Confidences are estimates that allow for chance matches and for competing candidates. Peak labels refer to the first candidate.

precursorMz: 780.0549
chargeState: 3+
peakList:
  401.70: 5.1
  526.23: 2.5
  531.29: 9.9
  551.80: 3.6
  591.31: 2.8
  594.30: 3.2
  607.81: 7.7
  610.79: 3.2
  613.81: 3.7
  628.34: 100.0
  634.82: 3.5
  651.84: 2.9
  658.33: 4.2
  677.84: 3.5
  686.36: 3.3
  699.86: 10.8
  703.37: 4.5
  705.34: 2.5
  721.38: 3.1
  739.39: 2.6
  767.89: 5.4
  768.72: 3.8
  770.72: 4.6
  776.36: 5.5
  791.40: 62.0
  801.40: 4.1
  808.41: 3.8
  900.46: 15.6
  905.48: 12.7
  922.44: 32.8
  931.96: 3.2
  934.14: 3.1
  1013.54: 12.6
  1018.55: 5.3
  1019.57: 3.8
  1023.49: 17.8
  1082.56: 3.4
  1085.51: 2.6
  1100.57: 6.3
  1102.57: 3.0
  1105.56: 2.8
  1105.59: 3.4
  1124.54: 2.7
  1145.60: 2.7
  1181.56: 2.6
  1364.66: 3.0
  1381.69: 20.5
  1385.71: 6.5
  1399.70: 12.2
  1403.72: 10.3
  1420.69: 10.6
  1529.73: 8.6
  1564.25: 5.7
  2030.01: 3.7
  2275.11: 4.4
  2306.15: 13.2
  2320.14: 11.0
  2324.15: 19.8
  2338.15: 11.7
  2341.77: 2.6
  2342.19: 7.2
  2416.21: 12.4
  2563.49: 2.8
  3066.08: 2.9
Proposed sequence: no peptide assigned

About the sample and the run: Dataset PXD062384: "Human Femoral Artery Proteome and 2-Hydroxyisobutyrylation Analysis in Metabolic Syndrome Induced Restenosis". organism=Homo sapiens. The protease used was trypsin. Instrument of acquisition: timsTOF Pro. Fragments with a clear isotope pattern were recalculated as singly charged ions.